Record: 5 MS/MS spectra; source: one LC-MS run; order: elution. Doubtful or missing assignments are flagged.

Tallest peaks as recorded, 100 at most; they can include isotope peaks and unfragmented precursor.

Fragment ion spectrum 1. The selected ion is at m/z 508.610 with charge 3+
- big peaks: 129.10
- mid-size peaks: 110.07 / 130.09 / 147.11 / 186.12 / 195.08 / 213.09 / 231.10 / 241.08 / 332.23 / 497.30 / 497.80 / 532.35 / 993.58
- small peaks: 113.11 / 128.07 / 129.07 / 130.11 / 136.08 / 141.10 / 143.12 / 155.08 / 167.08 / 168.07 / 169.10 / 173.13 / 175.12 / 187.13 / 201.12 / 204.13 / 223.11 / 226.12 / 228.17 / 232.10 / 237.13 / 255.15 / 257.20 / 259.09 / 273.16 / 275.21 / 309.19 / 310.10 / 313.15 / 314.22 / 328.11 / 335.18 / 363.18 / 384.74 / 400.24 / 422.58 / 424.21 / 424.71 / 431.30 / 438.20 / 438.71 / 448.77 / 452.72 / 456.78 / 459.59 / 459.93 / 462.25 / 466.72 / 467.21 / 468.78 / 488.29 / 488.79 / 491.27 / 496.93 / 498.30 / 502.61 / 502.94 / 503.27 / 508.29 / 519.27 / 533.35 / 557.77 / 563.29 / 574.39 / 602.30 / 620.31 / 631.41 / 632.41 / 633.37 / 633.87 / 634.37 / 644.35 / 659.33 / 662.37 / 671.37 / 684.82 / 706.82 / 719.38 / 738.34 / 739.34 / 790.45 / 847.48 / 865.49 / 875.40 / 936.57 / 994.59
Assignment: EESGKPGAHVTVK[Carbamidomethyl]K
Match probability: 0.75
Precursor neutral mass: 1522.808 Da
Peak labels:
| m/z | ion |
|---|---|
| 147.11 | y1 |
| 332.23 | y2 |
| 431.30 | y3 |
| 532.35 | y4 |
| 631.41 | y5 |
| 384.74 | y6^2+ |
| 448.77 | y8^2+ |
| 993.58 | y9 |
| 497.30 | y9^2+ |
| 633.37 | y12^2+ |
| 422.58 | y12^3+ |
| 259.09 | b2 |
| 129.10 | y1-H2O |
| 130.09 | y1-NH3 |
| 314.22 | y2-H2O |
| 488.29 | y9-H2O^2+ |
| 488.79 | y9-NH3^2+ |
| 241.08 | b2-H2O |
| 328.11 | b3-H2O |
| 738.34 | b8-H2O |
| 875.40 | b9-H2O |
| 438.20 | b9-H2O^2+ |
| 231.10 | a2 |
| 502.61 | parent-H2O^3+ |
| 226.12 | internal PGA |
| 255.15 | internal SGK-H2O |
| 273.16 | internal SGK |
| 363.18 | internal PGAH |
| 462.25 | internal PGAHV |
| 563.29 | internal PGAHVT |
| 110.07 | imm H |
| 130.11 | y1-H2O isotope |
| 232.10 | a2 isotope |
| 497.80 | y9^2+ isotope |
| 498.30 | y9^2+ 2nd isotope |
| 502.94 | parent-H2O^3+ isotope |
| 503.27 | parent-H2O^3+ 2nd isotope |
| 533.35 | y4 isotope |
| 632.41 | y5 isotope |
| 633.87 | y12^2+ isotope |
| 634.37 | y12^2+ 2nd isotope |
| 739.34 | b8-H2O isotope |
| 994.59 | y9 isotope |

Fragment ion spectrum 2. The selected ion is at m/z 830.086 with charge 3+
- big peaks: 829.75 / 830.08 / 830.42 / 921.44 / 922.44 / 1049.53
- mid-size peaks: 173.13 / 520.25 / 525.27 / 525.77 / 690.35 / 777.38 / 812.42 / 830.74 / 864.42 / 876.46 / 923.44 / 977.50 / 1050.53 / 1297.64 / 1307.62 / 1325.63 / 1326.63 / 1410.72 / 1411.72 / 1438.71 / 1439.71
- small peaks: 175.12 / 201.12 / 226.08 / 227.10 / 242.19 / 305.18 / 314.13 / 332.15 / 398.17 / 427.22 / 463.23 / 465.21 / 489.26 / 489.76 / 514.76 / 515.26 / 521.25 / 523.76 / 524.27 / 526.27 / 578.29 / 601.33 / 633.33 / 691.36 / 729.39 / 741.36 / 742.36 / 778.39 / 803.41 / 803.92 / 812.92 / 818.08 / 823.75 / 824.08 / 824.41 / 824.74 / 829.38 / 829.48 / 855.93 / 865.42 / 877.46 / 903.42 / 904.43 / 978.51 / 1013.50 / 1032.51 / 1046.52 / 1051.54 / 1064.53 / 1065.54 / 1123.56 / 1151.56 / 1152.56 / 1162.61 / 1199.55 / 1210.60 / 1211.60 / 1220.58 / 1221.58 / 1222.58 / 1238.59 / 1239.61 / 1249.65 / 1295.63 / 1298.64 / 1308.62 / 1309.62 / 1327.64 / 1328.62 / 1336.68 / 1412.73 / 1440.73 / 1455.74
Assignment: [Carbamyl]-TTSIRQFTSSSSIKGSSGLGGGSSR
Match probability: 0.85
Modifications: carbamylation on the N-terminus
Molecular formula: C100H170N34O40
Protein: Keratin, type I cytoskeletal 17 (KRT17, Q04695)
Precursor neutral mass: 2487.236 Da
Residues whose order the peaks leave open: T1-S10, G21-S24
Peak labels:
| m/z | ion |
|---|---|
| 175.12 | y1 |
| 463.23 | y5 |
| 520.25 | y6 |
| 633.33 | y7 |
| 690.35 | y8 |
| 777.38 | y9 |
| 864.42 | y10 |
| 921.44 | y11 |
| 1049.53 | y12 |
| 525.27 | y12^2+ |
| 1162.61 | y13 |
| 1249.65 | y14 |
| 1336.68 | y15 |
| 903.42 | y11-H2O |
| 1032.51 | y12-NH3 |
| 1221.58 | b11-H2O |
| 1222.58 | b11-NH3 |
| 830.08 | parent^3+ |
| 173.13 | internal SI-CO |
| 201.12 | internal SI |
| 242.19 | internal IK |
| 521.25 | y6 isotope |
| 525.77 | y12^2+ isotope |
| 526.27 | y12^2+ 2nd isotope |
| 691.36 | y8 isotope |
| 778.39 | y9 isotope |
| 830.42 | parent^3+ isotope |
| 865.42 | y10 isotope |
| 904.43 | y11-H2O isotope |
| 922.44 | y11 isotope |
| 923.44 | y11 2nd isotope |
| 1050.53 | y12 isotope |
| 1051.54 | y12 2nd isotope |

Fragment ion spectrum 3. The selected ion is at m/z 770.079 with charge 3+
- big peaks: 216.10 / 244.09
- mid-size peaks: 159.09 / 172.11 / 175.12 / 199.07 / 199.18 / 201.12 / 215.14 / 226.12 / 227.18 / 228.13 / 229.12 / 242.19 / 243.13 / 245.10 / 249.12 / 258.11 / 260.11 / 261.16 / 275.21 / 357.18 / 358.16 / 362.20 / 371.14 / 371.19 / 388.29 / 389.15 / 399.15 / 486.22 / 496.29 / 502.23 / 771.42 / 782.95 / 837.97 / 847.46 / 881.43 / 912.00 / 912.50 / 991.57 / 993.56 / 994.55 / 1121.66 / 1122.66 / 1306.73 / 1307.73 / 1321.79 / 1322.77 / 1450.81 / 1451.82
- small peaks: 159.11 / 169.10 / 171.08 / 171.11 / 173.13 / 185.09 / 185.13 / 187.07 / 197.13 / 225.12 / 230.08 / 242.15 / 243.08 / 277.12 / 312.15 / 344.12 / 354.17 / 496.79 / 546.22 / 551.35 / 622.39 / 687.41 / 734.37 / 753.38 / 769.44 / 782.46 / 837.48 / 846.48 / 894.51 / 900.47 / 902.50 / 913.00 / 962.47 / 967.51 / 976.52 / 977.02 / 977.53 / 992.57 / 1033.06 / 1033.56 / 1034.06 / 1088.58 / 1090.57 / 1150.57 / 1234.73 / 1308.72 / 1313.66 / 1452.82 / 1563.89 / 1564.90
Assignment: [Carbamidomethyl]-ADLEMQIESLKEELAYLKK
Match probability: 0.85
Modifications: carbamidomethylation on the N-terminus
Molecular formula: C102H170N24O34S
Protein: Keratin, type I cytoskeletal 14 (KRT14, P02533)
Precursor neutral mass: 2307.215 Da
Residues whose order the peaks leave open: E8-S9, E12-L14
Peak labels:
| m/z | ion |
|---|---|
| 275.21 | y2 |
| 388.29 | y3 |
| 551.35 | y4 |
| 622.39 | y5 |
| 993.56 | y8 |
| 1121.66 | y9 |
| 1234.73 | y10 |
| 1450.81 | y12 |
| 1563.89 | y13 |
| 782.46 | y13^2+ |
| 846.48 | y14^2+ |
| 912.00 | y15^2+ |
| 976.52 | y16^2+ |
| 1033.06 | y17^2+ |
| 1090.57 | y18^2+ |
| 244.09 | b2 |
| 357.18 | b3 |
| 486.22 | b4 |
| 837.48 | y14-H2O^2+ |
| 837.97 | y14-NH3^2+ |
| 967.51 | y16-H2O^2+ |
| 216.10 | a2 |
| 358.16 | internal DLE |
| 371.14 | internal EMQ-H2O |
| 371.19 | internal QIE |
| 389.15 | internal EMQ |
| 502.23 | internal LEMQ |
| 245.10 | b2 isotope |
| 782.95 | y13^2+ isotope |
| 912.50 | y15^2+ isotope |
| 913.00 | y15^2+ 2nd isotope |
| 977.02 | y16^2+ isotope |
| 977.53 | y16^2+ 2nd isotope |
| 1033.56 | y17^2+ isotope |
| 1034.06 | y17^2+ 2nd isotope |
| 1122.66 | y9 isotope |
| 1451.82 | y12 isotope |
| 1452.82 | y12 2nd isotope |
| 1564.90 | y13 isotope |

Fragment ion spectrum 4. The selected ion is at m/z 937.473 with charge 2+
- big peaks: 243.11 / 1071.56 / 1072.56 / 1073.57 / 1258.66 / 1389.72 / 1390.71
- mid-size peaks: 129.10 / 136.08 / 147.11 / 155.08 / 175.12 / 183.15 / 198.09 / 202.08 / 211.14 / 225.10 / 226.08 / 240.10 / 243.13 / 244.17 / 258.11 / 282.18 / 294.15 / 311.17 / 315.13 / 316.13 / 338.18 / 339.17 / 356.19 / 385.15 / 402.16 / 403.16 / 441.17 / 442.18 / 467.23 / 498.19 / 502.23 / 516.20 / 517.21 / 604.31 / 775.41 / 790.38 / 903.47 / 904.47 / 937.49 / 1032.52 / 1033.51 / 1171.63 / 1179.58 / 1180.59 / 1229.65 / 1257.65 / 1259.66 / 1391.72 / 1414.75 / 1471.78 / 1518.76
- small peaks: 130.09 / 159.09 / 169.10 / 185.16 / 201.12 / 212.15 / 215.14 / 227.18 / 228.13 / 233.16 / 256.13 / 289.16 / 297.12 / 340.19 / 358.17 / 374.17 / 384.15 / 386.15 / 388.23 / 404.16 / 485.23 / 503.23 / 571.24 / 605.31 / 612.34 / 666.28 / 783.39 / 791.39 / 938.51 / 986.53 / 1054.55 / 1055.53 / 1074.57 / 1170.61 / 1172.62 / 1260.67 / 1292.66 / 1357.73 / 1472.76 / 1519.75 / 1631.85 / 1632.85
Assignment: QNLEPLFEQYIN[Ammonia-loss]NLR
Match probability: 0.35
Other contenders: QNLEPLFEQYINN[Ammonia-loss]LR - 0.35
Precursor neutral mass: 1872.931 Da
Peak labels for the first candidate:
| m/z | ion |
|---|---|
| 175.12 | y1 |
| 612.34 | y5 |
| 775.41 | y6 |
| 903.47 | y7 |
| 1032.52 | y8 |
| 1179.58 | y9 |
| 1292.66 | y10 |
| 1389.72 | y11 |
| 1518.76 | y12 |
| 1631.85 | y13 |
| 243.11 | b2 |
| 356.19 | b3 |
| 485.23 | b4 |
| 225.10 | b2-H2O |
| 226.08 | b2-NH3 |
| 338.18 | b3-H2O |
| 339.17 | b3-NH3 |
| 467.23 | b4-H2O |
| 340.19 | internal LEP |
| 502.23 | internal QYIN[Ammonia-loss] |
| 136.08 | imm Y |
| 503.23 | internal QYIN[Ammonia-loss] isotope |
| 904.47 | y7 isotope |
| 1180.59 | y9 isotope |
| 1390.71 | y11 isotope |
| 1391.72 | y11 2nd isotope |
| 1519.75 | y12 isotope |
| 1632.85 | y13 isotope |

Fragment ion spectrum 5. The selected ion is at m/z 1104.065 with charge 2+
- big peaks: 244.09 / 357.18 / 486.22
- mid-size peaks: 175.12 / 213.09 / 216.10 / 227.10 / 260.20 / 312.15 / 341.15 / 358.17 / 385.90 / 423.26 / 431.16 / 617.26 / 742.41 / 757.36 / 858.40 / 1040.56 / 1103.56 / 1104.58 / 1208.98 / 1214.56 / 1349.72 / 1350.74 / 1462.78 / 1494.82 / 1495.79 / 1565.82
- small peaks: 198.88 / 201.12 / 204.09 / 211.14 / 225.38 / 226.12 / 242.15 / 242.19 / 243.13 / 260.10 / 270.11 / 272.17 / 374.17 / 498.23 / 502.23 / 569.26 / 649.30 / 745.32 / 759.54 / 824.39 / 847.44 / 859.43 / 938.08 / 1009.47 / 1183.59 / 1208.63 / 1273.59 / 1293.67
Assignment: [Carbamidomethyl]-ADLEMQIENLKEELAYLK
Match probability: 0.75
Precursor neutral mass: 2206.115 Da
Peak labels:
| m/z | ion |
|---|---|
| 260.20 | y2 |
| 423.26 | y3 |
| 1349.72 | y11 |
| 244.09 | b2 |
| 357.18 | b3 |
| 486.22 | b4 |
| 617.26 | b5 |
| 745.32 | b6 |
| 858.40 | b7 |
| 1214.56 | b10 |
| 242.19 | y2-H2O |
| 216.10 | a2 |
| 242.15 | internal QI |
| 243.13 | internal LE |
| 260.10 | internal MQ |
| 374.17 | internal LEM |
| 502.23 | internal LEMQ |

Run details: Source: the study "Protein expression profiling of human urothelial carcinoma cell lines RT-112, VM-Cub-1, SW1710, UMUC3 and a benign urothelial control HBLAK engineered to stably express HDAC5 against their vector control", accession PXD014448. Organism of origin: Homo sapiens. Cells lysed in urea/thiourea/CHAPS buffer, proteins stacked in acrylamide gel, in-gel trypsin digestion; label-free LC-MS on Ultimate 3000 RSLC with 2 h gradient and Q Exactive Plus, data-dependent top10; MaxQuant LFQ. Sample details: strain: HBLAK; material: cultured cells; genotype: empty vector control; health: benign urothelial; medium: CnT-Prime epithelial culture medium. The sample was digested using trypsin. The peptide ions were fragmented by HCD.